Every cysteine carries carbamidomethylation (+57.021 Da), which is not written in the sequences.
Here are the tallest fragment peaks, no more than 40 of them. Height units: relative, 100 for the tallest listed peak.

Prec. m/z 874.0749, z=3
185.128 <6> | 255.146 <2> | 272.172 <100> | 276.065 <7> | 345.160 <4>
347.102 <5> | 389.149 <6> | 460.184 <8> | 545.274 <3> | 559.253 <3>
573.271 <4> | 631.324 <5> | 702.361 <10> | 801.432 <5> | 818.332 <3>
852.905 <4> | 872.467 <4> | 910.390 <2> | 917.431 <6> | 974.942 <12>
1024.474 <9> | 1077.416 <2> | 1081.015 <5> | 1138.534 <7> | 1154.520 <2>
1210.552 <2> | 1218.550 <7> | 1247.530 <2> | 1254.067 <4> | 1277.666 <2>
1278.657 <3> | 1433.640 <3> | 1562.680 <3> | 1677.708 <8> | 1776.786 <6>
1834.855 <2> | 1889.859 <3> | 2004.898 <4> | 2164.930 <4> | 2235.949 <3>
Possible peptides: {"IACDLVDEGMRTEEEAVAMIDPR": "very strong, 99%"}
Modifications: only the fixed ones; Molecular formula: C107H178N30O40S3; Theoretical neutral mass: 2619.1979 Da; Bonds covered: 13 of 22; Measured neutral mass: 2619.203 Da; Order not shown by the fragments: G9-E15, M19-D21, P22-R23
Fragment annotation:
185.128 <6> b2 | 255.146 <2> y2-NH3 | 272.172 <100> y2 | 276.065 <7> int CD | 345.160 <4> b3
347.102 <5> int ACD | 389.149 <6> int CDL | 460.184 <8> b4 | 545.274 <3> a5 | 559.253 <3> unassigned
573.271 <4> b5 | 631.324 <5> y5 | 702.361 <10> y6 | 801.432 <5> y7 | 818.332 <3> unassigned
852.905 <4> y15 2+ | 872.467 <4> y8 | 910.390 <2> b16 2+ | 917.431 <6> y16 2+ | 974.942 <12> y17 2+
1024.474 <9> y18 2+ | 1077.416 <2> unassigned | 1081.015 <5> y19 2+ | 1138.534 <7> y20 2+ | 1154.520 <2> unassigned
1210.552 <2> unassigned | 1218.550 <7> y21 2+ | 1247.530 <2> unassigned | 1254.067 <4> y22 2+ | 1277.666 <2> unassigned
1278.657 <3> unassigned | 1433.640 <3> unassigned | 1562.680 <3> unassigned | 1677.708 <8> unassigned | 1776.786 <6> unassigned
1834.855 <2> unassigned | 1889.859 <3> unassigned | 2004.898 <4> unassigned | 2164.930 <4> unassigned | 2235.949 <3> unassigned

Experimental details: Peptides were produced with trypsin as the protease.